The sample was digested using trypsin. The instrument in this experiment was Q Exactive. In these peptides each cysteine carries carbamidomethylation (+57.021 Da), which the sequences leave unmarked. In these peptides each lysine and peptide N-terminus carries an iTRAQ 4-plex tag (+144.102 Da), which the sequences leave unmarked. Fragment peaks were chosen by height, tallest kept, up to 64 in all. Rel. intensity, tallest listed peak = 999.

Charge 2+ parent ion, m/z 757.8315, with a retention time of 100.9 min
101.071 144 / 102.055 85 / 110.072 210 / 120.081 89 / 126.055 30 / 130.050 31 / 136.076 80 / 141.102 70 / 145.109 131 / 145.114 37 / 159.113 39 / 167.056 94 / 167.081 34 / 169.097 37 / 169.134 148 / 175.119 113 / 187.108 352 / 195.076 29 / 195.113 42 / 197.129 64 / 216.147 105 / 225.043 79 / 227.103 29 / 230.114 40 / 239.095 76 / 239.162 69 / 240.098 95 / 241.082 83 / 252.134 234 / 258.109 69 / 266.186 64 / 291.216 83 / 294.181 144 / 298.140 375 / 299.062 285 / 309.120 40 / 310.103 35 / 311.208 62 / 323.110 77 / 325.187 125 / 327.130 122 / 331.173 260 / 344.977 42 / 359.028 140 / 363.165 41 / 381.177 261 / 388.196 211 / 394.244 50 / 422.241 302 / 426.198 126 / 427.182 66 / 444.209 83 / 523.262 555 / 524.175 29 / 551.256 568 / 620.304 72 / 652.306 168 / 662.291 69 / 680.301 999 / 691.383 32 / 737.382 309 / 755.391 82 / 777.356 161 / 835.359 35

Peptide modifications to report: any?
Yes, record phosphorylation on S11.

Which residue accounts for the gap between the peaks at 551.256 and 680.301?
The gap amounts to 129.045; the matching residue is glutamate (E) at residue mass 129.043.

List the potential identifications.
ADGYEPPVQES(ph)V (0.99)

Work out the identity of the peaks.
835.359 [y7]; 216.147 [b1]; 331.173 [b2]; 388.196 [b3]; 551.256 [b4]; 680.301 [b5]; 777.356 [b6]; 187.108 [y2-98]; 444.209 [y4-98]; 524.175 [y4-18]; 737.382 [y7-98]; 662.291 [b5-18]; 523.262 [a4]; 652.306 [a5]; 294.181 [internal-PPV]; 325.187 [internal-PVQ]; 422.241 [internal-PPVQ]; 101.071 [Imm-Q]; 102.055 [Imm-E]; 136.076 [Imm-Y]; 145.109 [intact tag]

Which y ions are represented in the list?
y7.

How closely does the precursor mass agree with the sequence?
The theoretical m/z is 757.8303, which gives an error of +1.6 ppm.

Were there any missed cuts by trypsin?
Count: 0.

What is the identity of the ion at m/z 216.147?
For m/z 216.147, the assignment is b1: the first residue (A), charge 1+.